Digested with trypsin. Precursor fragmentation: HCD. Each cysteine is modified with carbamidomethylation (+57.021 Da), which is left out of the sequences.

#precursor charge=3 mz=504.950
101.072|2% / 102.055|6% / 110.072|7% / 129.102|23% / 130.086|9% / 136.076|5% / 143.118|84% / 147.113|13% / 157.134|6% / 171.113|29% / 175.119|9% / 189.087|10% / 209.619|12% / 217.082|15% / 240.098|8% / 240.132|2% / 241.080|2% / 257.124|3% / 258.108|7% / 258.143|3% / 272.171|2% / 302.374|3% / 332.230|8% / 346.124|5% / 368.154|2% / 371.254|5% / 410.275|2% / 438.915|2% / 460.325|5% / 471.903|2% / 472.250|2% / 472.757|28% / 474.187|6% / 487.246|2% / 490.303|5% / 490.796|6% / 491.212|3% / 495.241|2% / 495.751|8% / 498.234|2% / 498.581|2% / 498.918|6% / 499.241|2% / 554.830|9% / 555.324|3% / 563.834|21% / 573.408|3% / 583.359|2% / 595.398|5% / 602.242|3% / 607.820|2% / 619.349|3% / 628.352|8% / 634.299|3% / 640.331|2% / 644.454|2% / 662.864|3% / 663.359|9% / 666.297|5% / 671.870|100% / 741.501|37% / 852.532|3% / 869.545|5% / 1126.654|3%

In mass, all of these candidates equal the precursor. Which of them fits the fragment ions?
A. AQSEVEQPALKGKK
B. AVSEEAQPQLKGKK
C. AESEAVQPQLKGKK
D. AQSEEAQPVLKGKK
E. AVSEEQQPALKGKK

E, AVSEEQQPALKGKK. How many b and y ions match? 8 for A, 10 for B, 4 for C, 4 for D and 14 for E.

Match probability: 99%
Ion assignments: {"immonium Q": 101.07, "immonium E": 102.06, "y1-H2O": 129.10, "y1-NH3": 130.09, "a2": 143.12, "y1": 147.11, "b2": 171.11, "internal SE-CO": 189.09, "internal SE": 217.08, "internal EQ-H2O": 240.10, "b3-H2O": 240.13, "internal QQ": 257.12, "internal EQ": 258.11, "b3": 258.14, "y3": 332.23, "internal SEE": 346.12, "y7^2": 371.25, "internal PALK": 410.28, "y4": 460.33, "internal SEEQ": 474.19, "y9-NH3^2": 490.80, "y10-H2O^2": 554.83, "y10-NH3^2": 555.32, "y10^2": 563.83, "y5": 573.41, "y11-H2O^2": 619.35, "y11^2": 628.35, "y6": 644.45, "y12-H2O^2": 662.86, "y12-NH3^2": 663.36, "y12^2": 671.87, "y7": 741.50, "y8-NH3": 852.53, "y8": 869.55, "y10": 1126.65}